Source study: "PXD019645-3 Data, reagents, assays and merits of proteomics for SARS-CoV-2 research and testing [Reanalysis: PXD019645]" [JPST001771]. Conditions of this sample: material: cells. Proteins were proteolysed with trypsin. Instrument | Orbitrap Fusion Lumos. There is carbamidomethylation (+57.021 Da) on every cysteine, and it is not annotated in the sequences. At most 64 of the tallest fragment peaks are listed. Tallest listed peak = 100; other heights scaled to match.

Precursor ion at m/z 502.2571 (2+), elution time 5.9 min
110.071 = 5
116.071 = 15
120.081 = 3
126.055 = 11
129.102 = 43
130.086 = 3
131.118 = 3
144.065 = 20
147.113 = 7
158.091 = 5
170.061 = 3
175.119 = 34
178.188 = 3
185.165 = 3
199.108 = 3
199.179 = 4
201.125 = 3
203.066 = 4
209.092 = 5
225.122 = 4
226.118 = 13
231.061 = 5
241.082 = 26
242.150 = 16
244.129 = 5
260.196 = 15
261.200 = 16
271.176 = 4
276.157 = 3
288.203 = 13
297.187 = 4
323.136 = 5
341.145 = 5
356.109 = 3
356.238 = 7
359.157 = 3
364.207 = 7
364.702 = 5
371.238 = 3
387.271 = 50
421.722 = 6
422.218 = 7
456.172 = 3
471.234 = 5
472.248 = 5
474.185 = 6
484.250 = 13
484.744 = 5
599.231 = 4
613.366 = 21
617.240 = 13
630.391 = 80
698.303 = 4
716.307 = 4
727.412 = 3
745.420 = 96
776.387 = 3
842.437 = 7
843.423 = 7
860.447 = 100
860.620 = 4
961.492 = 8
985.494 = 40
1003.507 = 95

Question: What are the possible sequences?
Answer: (ac)-TDDKDVLR (0.99)

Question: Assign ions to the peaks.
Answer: 860.447: y7 | 745.420: y6 | 1003.507: precursor | 630.391: y5 | 387.271: y3 | 175.119: y1 | 241.082: b2-H2O | 613.366: y5-NH3 | 144.065: b1 | 116.071: a1 | 288.203: y2 | 617.240: b5 | 364.207: y6-H2O^2 | 842.437: y7-H2O | 422.218: y7-NH3^2 | 843.423: y7-NH3 | 421.722: y7-H2O^2 | 474.185: int(DDKD) | 231.061: int(DD) | 244.129: int(DK) | 364.702: y6-NH3^2 | 158.091: y1-NH3 | 716.307: b6 | 203.066: int(DD-CO) | 599.231: b5-H2O | 271.176: y2-NH3 | 698.303: b6-H2O | 359.157: int(DDK) | 356.109: b3-H2O | 727.412: y6-H2O